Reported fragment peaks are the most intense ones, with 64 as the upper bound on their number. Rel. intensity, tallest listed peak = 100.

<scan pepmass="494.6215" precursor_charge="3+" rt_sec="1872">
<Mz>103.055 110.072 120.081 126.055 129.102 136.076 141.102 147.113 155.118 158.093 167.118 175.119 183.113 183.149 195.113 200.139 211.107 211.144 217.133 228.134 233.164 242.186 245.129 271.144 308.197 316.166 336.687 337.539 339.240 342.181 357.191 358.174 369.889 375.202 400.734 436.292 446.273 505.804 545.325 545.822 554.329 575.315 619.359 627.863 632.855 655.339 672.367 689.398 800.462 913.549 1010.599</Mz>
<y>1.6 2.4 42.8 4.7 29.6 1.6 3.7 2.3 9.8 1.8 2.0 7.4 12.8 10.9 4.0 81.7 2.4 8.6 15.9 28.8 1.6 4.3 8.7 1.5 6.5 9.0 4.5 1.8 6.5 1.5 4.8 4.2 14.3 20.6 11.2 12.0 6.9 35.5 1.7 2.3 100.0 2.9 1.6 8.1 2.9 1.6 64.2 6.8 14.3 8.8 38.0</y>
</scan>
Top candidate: NLFPPLKPETVAR
Confidence: 0.99
PTMs: none
Elemental formula: C69H112N18O18
Theoretical neutral mass: 1480.8402 Da
Precursor error: +1.7 ppm
Species: Homo sapiens
Peak assignments: 120.081 (immonium F) | 158.093 (y(1)-NH3) | 167.118 (int(PP-CO)) | 175.119 (y(1)) | 183.149 (int(PL-CO)) | 195.113 (int(PP)) | 200.139 (a(2)) | 211.107 (b(2)-NH3) | 211.144 (int(PL)) | 217.133 (int(FP-CO)) | 228.134 (b(2)) | 242.186 (int(LK)) | 245.129 (int(FP)) | 308.197 (int(PPL)) | 336.687 (y(6)^2) | 339.240 (int(PLK)) | 342.181 (int(FPP)) | 357.191 (b(3)-H2O) | 358.174 (b(3)-NH3) | 369.889 (y(10)^3) | 375.202 (b(3)) | 400.734 (y(7)^2) | 436.292 (int(PPLK)) | 446.273 (y(4)) | 505.804 (y(9)^2) | 545.325 (y(10)-H2O^2) | 545.822 (y(10)-H2O^2 13C) | 554.329 (y(10)^2) | 575.315 (y(5)) | 627.863 (y(11)^2) | 655.339 (y(6)-NH3) | 672.367 (y(6)) | 800.462 (y(7)) | 913.549 (y(8)) | 1010.599 (y(9))

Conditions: Material from Homo sapiens was analysed. Sample conditions: run type: fraction series; strain: Hep3B; material: cells; health: hepatocellular carcinoma; method: Q Exactive, data-dependent LC-MS/MS; fraction: fraction 13. Fragmentation type: HCD.